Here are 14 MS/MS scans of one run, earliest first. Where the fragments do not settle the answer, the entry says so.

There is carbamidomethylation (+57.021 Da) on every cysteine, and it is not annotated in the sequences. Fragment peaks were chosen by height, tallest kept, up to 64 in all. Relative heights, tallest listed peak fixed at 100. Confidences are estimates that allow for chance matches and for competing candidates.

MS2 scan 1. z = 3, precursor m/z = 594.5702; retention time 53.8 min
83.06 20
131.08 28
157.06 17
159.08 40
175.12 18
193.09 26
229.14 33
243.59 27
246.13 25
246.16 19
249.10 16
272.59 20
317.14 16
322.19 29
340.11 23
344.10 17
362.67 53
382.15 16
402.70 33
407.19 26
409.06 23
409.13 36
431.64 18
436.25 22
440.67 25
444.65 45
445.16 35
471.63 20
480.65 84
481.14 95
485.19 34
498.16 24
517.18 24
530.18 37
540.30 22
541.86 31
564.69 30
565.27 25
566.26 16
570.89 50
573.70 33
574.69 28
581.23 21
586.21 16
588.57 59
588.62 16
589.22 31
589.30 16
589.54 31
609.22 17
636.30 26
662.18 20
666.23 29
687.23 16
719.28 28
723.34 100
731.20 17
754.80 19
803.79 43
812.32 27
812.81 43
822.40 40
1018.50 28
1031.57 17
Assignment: ASDAFEGEDVSANEFR plus a calcium ion in place of two protons (+37.947 Da), site not determined
Assignment confidence: fairly confident, 90%
Annotated peaks:
  175.12 y1
  322.19 y2
  565.27 y4
  636.30 y5
  723.34 y6
  822.40 y7
  581.23 y10^2
  719.28 y12^2
  754.80 y13^2
  812.32 y14^2
  570.89 y15^3
  159.08 b2
  402.70 y7-18^2
  803.79 y14-17^2
  131.08 a2
  588.57 precursor-18^3
  812.81 y14^2 isotope

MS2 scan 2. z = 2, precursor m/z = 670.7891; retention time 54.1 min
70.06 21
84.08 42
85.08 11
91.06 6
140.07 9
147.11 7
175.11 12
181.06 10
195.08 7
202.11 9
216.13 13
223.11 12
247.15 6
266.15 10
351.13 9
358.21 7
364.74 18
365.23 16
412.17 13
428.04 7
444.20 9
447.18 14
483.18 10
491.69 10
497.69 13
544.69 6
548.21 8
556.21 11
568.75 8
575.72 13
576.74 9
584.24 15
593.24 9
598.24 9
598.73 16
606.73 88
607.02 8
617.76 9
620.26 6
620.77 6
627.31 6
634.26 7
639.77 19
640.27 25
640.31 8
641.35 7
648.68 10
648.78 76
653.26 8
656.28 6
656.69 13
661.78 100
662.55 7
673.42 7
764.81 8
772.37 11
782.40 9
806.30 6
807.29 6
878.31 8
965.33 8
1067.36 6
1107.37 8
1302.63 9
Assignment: unassigned

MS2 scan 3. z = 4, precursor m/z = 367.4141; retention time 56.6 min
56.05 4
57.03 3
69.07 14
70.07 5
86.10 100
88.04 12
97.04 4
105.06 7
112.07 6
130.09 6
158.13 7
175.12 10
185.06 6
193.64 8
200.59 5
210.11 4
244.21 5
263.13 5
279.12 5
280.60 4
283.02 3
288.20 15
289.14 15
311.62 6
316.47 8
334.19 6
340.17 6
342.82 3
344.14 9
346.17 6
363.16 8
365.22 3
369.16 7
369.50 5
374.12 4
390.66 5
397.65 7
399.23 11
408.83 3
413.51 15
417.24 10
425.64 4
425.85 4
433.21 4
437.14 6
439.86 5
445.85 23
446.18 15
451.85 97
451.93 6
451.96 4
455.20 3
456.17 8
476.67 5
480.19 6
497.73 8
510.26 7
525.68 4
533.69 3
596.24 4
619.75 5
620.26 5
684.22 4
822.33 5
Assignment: IDDEEALPEELR, carrying a calcium ion in place of two protons (+37.947 Da) at an undetermined site
Assignment confidence: fairly confident, 90%
Annotated peaks:
  175.12 y1
  288.20 y2
  417.24 y3
  433.21 y7^2
  497.73 y8^2
  619.75 y10^2
  344.14 b3
  399.23 y3-18
  363.16 precursor-17^4
  70.07 Imm-P
  86.10 Imm-L/I
  88.04 Imm-D
  620.26 y10^2 isotope

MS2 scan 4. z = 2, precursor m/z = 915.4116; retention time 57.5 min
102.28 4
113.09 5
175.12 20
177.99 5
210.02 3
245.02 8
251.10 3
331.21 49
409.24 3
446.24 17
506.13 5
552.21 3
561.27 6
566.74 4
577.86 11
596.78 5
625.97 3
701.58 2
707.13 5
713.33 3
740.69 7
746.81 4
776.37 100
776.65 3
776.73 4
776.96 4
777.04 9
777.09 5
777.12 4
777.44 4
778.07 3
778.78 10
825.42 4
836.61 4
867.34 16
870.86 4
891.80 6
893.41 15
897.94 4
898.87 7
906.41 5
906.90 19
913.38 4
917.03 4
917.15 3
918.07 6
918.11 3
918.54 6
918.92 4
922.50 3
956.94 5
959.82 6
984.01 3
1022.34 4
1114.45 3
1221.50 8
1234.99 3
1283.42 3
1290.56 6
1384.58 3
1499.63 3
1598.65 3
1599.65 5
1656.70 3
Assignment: no peptide assigned

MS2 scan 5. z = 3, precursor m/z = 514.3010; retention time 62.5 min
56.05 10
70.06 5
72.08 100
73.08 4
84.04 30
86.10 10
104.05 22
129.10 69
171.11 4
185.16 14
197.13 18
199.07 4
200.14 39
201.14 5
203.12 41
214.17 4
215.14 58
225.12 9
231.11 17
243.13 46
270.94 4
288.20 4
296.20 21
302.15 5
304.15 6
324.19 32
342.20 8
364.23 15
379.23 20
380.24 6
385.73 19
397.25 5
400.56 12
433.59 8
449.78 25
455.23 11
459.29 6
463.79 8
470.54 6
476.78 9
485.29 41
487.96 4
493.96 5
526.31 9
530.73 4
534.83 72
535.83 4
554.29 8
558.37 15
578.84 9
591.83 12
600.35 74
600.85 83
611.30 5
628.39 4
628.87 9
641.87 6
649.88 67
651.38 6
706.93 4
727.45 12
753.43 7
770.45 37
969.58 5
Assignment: ELVMVAKPDVK(carb)LR
Assignment confidence: leaning, 70%
Annotated peaks:
  288.20 y2
  558.37 y4
  770.45 y6
  385.73 y6^2
  449.78 y7^2
  969.58 y8
  485.29 y8^2
  534.83 y9^2
  600.35 y10^2
  649.88 y11^2
  433.59 y11^3
  243.13 b2
  342.20 b3
  476.78 y8-17^2
  526.31 y9-17^2
  591.83 y10-17^2
  225.12 b2-18
  324.19 b3-18
  455.23 b4-18
  554.29 b5-18
  753.43 b7-18
  215.14 a2
  171.11 VA internal
  200.14 AK internal
  70.06 Imm-P
  72.08 Imm-V
  84.04 Imm-E-18
  86.10 Imm-L/I
  104.05 Imm-M
  600.85 y10^2 isotope

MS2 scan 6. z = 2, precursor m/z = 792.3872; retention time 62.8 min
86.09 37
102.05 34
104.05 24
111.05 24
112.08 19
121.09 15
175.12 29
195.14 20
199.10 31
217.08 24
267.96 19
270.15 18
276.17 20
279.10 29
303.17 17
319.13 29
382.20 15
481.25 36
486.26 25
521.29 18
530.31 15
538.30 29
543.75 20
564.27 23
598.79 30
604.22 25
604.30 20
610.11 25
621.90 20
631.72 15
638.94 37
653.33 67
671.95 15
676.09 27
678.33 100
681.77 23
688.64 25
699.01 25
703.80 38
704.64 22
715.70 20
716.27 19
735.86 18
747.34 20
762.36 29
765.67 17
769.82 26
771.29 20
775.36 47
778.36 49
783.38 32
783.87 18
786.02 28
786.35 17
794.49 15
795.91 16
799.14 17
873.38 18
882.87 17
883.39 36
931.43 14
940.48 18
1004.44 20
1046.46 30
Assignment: LDTHLTLDDYVTR with a sodium ion in place of a proton (+21.982 Da) (unlocalised)
Assignment confidence: fairly confident, 90%
Annotated peaks:
  175.12 y1
  276.17 y2
  538.30 y4
  653.33 y5
  678.33 y11^2
  735.86 y12^2
  931.43 b8
  1046.46 b9
  783.38 precursor-18^2
  783.87 precursor-17^2
  86.09 Imm-L/I

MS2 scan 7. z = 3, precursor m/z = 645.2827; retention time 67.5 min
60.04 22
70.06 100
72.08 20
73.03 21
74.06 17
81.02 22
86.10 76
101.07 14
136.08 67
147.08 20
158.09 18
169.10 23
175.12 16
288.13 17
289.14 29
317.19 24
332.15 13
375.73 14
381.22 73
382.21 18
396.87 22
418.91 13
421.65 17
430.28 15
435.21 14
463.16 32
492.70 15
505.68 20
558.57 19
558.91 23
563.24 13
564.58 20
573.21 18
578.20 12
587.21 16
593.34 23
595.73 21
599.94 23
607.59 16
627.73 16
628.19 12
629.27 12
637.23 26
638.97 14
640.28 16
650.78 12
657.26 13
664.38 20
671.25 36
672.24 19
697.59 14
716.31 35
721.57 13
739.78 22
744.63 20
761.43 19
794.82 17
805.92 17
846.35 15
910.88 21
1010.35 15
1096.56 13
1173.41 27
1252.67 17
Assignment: LEEMPGEEGYPAYLAAR with a calcium ion in place of two protons (+37.947 Da); the site is not settled
Assignment confidence: fairly confident, 90%
Annotated peaks:
  175.12 y1
  317.19 y3
  430.28 y4
  593.34 y5
  664.38 y6
  761.43 y7
  381.22 y7^2
  716.31 y13^2
  846.35 y15^2
  564.58 y15^3
  910.88 y16^2
  607.59 y16^3
  1010.35 b9
  1173.41 b10
  70.06 Imm-P
  86.10 Imm-L/I
  136.08 Imm-Y

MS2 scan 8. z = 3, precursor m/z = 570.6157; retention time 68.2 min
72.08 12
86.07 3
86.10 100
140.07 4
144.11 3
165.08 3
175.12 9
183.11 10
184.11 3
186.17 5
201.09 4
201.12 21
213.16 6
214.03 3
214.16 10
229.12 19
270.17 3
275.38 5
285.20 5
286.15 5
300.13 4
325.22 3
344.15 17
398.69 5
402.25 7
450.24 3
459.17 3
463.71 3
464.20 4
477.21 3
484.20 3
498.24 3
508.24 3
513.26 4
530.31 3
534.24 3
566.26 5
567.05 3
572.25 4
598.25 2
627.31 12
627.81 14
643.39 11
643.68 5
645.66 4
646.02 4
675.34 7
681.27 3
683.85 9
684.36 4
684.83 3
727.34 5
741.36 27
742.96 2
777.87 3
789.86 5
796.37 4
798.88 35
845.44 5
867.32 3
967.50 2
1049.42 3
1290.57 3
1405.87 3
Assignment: no confident match

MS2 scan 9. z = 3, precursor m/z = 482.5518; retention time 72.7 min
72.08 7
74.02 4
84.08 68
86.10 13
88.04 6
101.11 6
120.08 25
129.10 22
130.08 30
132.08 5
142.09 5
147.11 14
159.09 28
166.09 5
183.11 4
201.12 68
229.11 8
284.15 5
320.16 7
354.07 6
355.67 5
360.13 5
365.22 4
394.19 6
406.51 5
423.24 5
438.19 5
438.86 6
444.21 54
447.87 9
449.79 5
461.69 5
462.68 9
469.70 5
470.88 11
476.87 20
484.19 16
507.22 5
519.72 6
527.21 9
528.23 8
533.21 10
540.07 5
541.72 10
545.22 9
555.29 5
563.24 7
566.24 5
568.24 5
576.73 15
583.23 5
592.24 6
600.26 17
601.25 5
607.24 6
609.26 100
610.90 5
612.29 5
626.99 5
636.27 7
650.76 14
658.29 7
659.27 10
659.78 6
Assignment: no peptide assigned

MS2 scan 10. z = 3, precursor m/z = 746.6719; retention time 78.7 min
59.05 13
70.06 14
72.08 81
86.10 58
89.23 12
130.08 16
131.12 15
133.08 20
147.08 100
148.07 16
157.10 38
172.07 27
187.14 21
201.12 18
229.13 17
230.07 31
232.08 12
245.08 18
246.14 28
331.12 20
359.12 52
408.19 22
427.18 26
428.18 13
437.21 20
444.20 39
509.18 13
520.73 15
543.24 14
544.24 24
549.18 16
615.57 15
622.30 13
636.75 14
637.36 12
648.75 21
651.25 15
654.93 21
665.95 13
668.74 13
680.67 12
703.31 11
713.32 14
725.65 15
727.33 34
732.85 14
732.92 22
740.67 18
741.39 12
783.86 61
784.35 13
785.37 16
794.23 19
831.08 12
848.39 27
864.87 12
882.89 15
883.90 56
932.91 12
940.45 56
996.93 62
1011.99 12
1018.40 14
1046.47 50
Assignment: GGDELAELGELDEREEVEVGA with a sodium ion in place of a proton (+21.982 Da); the site is not settled
Assignment confidence: tentative, 40%
Annotated peaks:
  147.08 y2
  246.14 y3
  727.33 y13^2
  783.86 y14^2
  848.39 y15^2
  883.90 y16^2
  940.45 y17^2
  230.07 b3
  359.12 b4
  543.24 b6
  785.37 b8
  882.89 b16^2
  996.93 b18^2
  1046.47 b19^2
  740.67 precursor-18^3
  245.08 DE internal
  509.18 E(na)EVE internal
  72.08 Imm-V
  86.10 Imm-L/I

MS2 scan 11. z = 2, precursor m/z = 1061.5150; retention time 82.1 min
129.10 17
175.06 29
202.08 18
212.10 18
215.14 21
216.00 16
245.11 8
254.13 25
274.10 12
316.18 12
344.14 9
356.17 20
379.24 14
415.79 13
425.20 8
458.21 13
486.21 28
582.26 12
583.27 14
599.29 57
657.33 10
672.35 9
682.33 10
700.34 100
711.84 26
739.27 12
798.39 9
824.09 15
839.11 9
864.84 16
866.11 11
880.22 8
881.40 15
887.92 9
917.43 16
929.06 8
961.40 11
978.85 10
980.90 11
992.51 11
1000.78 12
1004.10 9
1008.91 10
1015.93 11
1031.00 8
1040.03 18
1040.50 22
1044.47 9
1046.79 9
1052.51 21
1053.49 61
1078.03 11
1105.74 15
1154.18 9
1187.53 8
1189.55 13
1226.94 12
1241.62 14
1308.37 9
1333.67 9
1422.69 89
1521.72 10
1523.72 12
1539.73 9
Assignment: (carb)-SAFHLTPPAIYPGGSSAYDK
Assignment confidence: doubtful, 35%
Annotated peaks:
  425.20 y3
  583.27 y5
  881.40 y9
  1044.47 y10
  1422.69 y14
  711.84 y14^2
  1523.72 y15
  202.08 b2
  486.21 b4
  599.29 b5
  700.34 b6
  1241.62 b11
  1539.73 b15
  129.10 y1-18
  245.11 y2-17
  682.33 b6-18
  1521.72 b15-18
  672.35 a6
  1052.51 precursor-18^2
  212.10 PGG internal

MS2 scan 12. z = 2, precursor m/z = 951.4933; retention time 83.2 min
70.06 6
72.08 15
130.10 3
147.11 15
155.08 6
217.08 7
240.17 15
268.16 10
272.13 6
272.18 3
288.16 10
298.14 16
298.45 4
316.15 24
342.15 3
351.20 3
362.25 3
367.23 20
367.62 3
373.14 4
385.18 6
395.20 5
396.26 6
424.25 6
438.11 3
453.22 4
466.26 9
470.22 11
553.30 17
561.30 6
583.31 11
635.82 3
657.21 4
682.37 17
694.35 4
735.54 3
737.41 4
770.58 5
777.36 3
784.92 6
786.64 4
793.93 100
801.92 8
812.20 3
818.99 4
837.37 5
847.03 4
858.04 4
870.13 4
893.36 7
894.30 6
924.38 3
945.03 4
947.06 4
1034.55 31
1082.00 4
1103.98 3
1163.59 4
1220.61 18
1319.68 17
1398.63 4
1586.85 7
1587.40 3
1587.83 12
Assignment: (fo)-TSVPGIVGEPAETAVGYVK
Assignment confidence: leaning, 75%
Other possibilities: TS(fo)VPGIVGEPAETAVGYVK, doubtful, 10%
Too few site-determining ions to place the modification firmly.
Annotated peaks for the first candidate:
  147.11 y1
  466.26 y4
  737.41 y7
  1034.55 y10
  1163.59 y11
  1220.61 y12
  1319.68 y13
  1586.85 y16
  793.93 y16^2
  217.08 b2
  316.15 b3
  470.22 b5
  583.31 b6
  682.37 b7
  784.92 y16-18^2
  298.14 b3-18
  395.20 b4-18
  288.16 a3
  155.08 PG internal
  268.16 PGI internal
  367.23 VPGI internal
  424.25 PGIVG internal
  553.30 PGIVGE internal
  70.06 Imm-P
  72.08 Imm-V

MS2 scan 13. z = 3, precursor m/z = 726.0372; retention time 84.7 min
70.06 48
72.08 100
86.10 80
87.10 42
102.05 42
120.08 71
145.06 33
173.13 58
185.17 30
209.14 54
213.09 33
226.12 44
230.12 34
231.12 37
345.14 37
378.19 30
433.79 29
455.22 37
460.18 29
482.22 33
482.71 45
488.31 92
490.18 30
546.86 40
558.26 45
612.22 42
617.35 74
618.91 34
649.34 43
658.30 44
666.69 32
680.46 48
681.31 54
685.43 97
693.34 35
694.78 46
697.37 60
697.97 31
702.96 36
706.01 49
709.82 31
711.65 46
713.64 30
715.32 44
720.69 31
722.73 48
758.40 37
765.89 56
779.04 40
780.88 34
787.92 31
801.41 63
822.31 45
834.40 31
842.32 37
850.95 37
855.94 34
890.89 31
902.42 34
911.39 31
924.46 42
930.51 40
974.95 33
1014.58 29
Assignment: not identified

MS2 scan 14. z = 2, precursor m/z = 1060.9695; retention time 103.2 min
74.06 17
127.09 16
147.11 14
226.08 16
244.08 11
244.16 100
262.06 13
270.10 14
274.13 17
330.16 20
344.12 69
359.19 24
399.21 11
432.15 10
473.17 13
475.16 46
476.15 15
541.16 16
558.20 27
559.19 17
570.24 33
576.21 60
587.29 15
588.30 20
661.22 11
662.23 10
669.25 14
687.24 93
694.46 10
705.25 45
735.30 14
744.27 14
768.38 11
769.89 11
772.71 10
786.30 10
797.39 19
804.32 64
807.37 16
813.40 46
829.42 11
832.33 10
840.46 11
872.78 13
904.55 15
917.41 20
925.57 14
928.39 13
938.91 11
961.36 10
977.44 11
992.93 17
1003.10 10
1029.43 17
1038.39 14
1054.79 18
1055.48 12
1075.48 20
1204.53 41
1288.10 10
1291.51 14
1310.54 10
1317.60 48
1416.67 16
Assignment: (carb)-GNEMTEVIEDFPELDDPK
Assignment confidence: fairly confident, 90%
Modified residues: carbamylation on the N-terminus; Molecular formula: C90H137N21O36S; Monoisotopic mass: 2119.9256 Da; Intensity explained: 59%; Backbone bonds with an ion: 11 of 17
Annotated peaks:
  147.11 y1
  244.16 y2
  359.19 y3
  813.40 y7
  1075.48 y9
  1204.53 y10
  1317.60 y11
  1416.67 y12
  344.12 b3
  475.16 b4
  576.21 b5
  705.25 b6
  804.32 b7
  917.41 b8
  558.20 b5-18
  687.24 b6-18
  786.30 b7-18
  1029.43 b9-17
  1291.51 b11-17
  570.24 PELDD internal
  74.06 Imm-T

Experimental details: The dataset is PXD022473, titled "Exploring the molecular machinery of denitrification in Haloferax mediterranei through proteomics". Sample species: Haloferax mediterranei ATCC 33500. Experimental condition: strain: R-4 (ATCC 33500); material: membrane fraction (detergent micelles); genotype: wild type; treatment: anaerobic with 50 mM nitrate (denitrifying); time: 6 days anaerobic incubation; medium: 20% salt water with 0.5% yeast extract; extract: Triton X-100 solubilised membrane proteins; method: reversed-phase peptide LC, positive ESI QTOF, Auto MS/MS. Protein cleavage by trypsin. Fragmentation by CID.